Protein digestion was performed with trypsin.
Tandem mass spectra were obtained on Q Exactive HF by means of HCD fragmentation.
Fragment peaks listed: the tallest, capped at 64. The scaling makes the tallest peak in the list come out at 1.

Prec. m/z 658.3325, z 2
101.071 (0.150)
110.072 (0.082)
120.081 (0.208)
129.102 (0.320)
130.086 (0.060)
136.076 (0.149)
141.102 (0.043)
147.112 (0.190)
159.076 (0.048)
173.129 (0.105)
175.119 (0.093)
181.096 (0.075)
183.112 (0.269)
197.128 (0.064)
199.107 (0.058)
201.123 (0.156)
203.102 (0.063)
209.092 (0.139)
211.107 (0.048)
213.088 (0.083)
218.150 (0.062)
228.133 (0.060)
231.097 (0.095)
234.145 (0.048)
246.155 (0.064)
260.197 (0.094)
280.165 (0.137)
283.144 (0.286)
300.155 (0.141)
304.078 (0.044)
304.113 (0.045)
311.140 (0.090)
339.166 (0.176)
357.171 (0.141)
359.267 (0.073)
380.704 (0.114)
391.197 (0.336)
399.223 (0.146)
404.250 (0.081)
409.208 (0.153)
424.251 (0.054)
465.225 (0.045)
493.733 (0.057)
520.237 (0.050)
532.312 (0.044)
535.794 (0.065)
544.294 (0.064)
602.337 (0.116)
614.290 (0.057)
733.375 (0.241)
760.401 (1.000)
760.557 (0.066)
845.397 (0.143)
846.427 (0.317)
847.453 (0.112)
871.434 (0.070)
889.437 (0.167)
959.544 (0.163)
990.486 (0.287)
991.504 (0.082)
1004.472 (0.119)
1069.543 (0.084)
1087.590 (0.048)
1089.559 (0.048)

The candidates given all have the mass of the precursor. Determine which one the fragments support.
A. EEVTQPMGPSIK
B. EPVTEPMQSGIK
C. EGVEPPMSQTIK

Candidate B, EPVTEPMQSGIK.

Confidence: almost certain, 99%
Interpreted peaks: 147.112 y1 | 260.197 y2 | 404.250 y4 | 532.312 y5 | 760.401 y7 | 380.704 y7^2 | 889.437 y8 | 990.486 y9 | 1089.559 y10 | 129.102 y1-H2O | 130.086 y1-NH3 | 871.434 y8-H2O | 209.092 b2-H2O | 409.208 b4-H2O | 199.107 a2 | 101.071 imm. Q